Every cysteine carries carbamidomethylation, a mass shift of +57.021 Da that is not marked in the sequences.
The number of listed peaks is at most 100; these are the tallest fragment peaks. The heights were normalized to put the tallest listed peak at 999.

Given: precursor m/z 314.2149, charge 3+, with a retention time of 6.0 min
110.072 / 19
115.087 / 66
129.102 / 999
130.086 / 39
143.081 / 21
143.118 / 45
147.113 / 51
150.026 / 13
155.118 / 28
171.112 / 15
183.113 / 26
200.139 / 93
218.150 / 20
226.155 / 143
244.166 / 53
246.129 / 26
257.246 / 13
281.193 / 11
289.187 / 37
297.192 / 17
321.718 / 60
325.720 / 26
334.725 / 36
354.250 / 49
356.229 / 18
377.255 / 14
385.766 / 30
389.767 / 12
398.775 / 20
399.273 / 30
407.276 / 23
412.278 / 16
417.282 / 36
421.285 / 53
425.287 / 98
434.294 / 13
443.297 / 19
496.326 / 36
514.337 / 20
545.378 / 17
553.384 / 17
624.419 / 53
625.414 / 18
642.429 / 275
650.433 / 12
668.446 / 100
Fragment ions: 147.113 -> y1; 218.150 -> y2; 289.187 -> y3; 417.282 -> y4; 545.378 -> y5; 642.429 -> y6; 321.718 -> y6^2; 385.766 -> y7^2; 421.285 -> y8^2; 281.193 -> y8^3; 171.112 -> b2; 129.102 -> y1-H2O; 130.086 -> y1-NH3; 200.139 -> y2-H2O; 399.273 -> y4-H2O; 377.255 -> y7-NH3^2; 143.118 -> a2; 297.192 -> int(AKP); 354.250 -> int(KPK); 425.287 -> int(AKPK); 496.326 -> int(PKKAA)
Putative peptide: VAKPKKAAK (almost certain, 99%)
Modified residues: none
Elemental formula: C43H81N13O10
Calculated monoisotopic mass: 939.6229 Da
Error: -0.1 ppm
Share of listed intensity explained: 71%
Source protein: Histone H1.2 (H1-2, P16403)
Location: 179-187
Protein's organism: Homo sapiens
Neutral mass: 939.623 Da
Residues whose order the peaks leave open: none

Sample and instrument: Sample: Homo sapiens. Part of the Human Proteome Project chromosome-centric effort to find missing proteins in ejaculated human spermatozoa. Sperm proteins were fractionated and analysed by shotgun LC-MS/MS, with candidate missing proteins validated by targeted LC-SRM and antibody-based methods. Experimental condition: material: ejaculated spermatozoa. Proteins were digested with trypsin. Note that fragmentation was by HCD.